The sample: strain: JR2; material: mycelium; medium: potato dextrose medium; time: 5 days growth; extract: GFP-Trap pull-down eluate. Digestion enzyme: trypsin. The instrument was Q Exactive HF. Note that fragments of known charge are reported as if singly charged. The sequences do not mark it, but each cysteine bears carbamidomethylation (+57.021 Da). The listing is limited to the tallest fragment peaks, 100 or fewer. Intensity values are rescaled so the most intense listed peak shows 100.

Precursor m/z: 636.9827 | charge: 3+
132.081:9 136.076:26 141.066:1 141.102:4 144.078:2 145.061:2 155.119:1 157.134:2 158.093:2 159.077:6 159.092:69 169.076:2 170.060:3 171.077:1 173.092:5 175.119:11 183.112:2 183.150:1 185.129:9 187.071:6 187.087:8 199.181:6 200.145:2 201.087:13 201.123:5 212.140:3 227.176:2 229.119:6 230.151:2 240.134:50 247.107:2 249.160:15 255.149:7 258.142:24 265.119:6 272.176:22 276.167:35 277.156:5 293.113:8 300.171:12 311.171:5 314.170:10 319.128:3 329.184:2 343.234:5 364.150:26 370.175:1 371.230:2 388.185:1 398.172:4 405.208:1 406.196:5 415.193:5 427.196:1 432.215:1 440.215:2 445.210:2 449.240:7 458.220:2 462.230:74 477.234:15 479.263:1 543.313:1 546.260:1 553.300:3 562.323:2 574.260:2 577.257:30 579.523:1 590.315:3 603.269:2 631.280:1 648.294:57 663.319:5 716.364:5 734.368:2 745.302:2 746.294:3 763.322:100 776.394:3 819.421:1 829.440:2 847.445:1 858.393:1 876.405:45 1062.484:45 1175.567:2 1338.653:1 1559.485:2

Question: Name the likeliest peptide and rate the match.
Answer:
  GSIIAEYIWIDADGETR [0.99]

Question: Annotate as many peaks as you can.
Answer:
136.076,imm Y
145.061,b2
157.134,int IA-CO
158.093,y1-NH3
159.077,int DA-CO
159.092,imm W
173.092,int AE-CO
175.119,y1
183.112,int SI-H2O
185.129,int IA
187.071,int DA
199.181,int II-CO
201.087,int AE
201.123,int SI
227.176,int II
229.119,int ID
230.151,a3
240.134,b3-H2O
249.160,int YI-CO
258.142,b3
265.119,int EY-CO
272.176,int IW-CO
276.167,y2
277.156,int YI
293.113,int EY
300.171,int IW
314.170,int IAE
343.234,a4
364.150,int AEY
371.230,b4
388.185,y3-NH3
405.208,y3
406.196,int EYI
462.230,y4
477.234,int IAEY
553.300,b6-H2O
577.257,y5
648.294,y6
716.364,b7-H2O
734.368,b7
746.294,y7-NH3
763.322,y7
829.440,b8-H2O
858.393,y8-H2O
876.405,y8
1062.484,y9
1175.567,y10

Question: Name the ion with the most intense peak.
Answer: The m/z 763.322 peak is y7, meaning the last 7 residues (DADGETR), charge 1+.

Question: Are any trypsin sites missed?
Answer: No missed cleavages.

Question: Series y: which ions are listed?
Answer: y1, y2, y3, y4, y5, y6, y7, y8, y9 and y10.

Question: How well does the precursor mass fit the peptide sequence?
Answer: From the calculated m/z, 636.9828, an error of -0.1 ppm follows.